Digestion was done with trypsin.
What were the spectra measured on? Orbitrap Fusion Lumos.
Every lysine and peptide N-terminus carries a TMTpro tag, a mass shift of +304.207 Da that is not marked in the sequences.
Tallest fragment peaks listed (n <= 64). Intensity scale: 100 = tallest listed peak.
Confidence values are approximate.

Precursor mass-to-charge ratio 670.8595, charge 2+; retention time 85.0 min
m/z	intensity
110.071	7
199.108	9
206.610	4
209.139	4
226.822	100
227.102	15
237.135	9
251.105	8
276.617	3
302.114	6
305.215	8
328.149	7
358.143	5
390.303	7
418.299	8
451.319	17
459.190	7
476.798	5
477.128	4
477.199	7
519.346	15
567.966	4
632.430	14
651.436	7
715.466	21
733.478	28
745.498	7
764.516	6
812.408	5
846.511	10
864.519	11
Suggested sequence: LTLTMPETM - 85% / ITLTMPETM - 15%
Leucine and isoleucine cannot be told apart here.
Molecular formula: C52[13C]7H102N10[15N]2O18S2
Monoisotopic mass: 1339.7052 Da
Explained intensity: 43%
Bond coverage: 6 of 8
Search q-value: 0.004
Protein match: cysteine synthase (AZI86_10880, A0A150WLP2)
Residues: 90-98
Protein's organism: Bdellovibrio bacteriovorus
Neutral mass: 1339.704 Da
What each peak is, assuming the first:
  733.48 b4
  715.47 b4-H2O
  519.35 b2
  632.43 b3
  864.52 b5
  846.51 b5-H2O
  251.11 y2
  305.22 intact tag
  418.30 b1
  477.20 y4
  328.15 internal PET
  390.30 a1
  459.19 y4-H2O
  358.14 internal MPE